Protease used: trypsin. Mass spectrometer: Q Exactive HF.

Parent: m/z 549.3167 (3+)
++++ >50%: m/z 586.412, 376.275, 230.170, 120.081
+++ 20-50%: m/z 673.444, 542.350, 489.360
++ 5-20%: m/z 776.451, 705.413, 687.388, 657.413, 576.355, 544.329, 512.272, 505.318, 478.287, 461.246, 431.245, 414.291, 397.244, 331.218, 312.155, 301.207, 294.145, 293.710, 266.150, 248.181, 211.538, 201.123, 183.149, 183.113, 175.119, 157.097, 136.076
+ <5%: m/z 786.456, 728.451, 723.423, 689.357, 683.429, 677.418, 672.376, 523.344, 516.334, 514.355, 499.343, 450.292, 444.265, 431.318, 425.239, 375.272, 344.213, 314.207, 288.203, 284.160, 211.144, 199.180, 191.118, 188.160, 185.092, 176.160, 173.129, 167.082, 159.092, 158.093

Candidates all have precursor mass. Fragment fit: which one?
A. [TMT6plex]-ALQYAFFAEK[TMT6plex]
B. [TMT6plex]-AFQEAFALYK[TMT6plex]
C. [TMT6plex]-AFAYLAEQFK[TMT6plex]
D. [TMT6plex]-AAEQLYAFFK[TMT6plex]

A: [TMT6plex]-ALQYAFFAEK[TMT6plex]. Ion matches (b and y): 9 for A, 2 for B, 3 for C and 3 for D.

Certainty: confident, 99%
Ion assignments:
m/z 120.081: immonium F
m/z 136.076: immonium Y
m/z 230.170: intact tag
m/z 301.207: b1
m/z 376.275: y1
m/z 414.291: b2
m/z 505.318: y2
m/z 514.355: a3
m/z 542.350: b3
m/z 576.355: y3
m/z 677.418: a4
m/z 705.413: b4
m/z 723.423: y4
m/z 776.451: b5